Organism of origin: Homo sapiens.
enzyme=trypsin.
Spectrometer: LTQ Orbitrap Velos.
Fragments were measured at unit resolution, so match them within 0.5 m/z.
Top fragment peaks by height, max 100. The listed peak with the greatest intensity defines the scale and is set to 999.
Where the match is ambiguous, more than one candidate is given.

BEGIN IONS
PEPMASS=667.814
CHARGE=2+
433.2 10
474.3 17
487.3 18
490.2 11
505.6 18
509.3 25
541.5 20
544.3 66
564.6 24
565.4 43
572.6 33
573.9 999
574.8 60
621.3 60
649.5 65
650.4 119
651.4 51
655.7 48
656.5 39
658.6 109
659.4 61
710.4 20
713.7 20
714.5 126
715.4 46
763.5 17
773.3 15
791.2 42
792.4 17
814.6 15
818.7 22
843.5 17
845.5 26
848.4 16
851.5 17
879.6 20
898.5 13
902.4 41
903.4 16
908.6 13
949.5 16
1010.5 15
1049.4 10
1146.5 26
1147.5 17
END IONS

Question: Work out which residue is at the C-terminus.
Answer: Arginine (R).

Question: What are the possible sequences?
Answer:
#1 GMPFGMGLGNTSR[Label:13C(6)15N(4)] - near certain

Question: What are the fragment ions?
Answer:
| m/z | ion |
|---|---|
| 544.3 | y5 |
| 573.9 | y11++ |
| 621.3 | b6 |
| 650.4 | a7 |
| 658.6 | p-H2O++ |
| 714.5 | y7 |
| 715.4 | y7 M+1 |
| 791.2 | b8 |
| 792.4 | b8 M+1 |
| 845.5 | y8 |
| 902.4 | y9 |
| 903.4 | y9 M+1 |
| 1146.5 | y11 |
| 1147.5 | y11 M+1 |

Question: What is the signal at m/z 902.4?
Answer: Peak m/z 902.4 -> y9: the last 9 residues (GMGLGNTSR), charge 1+.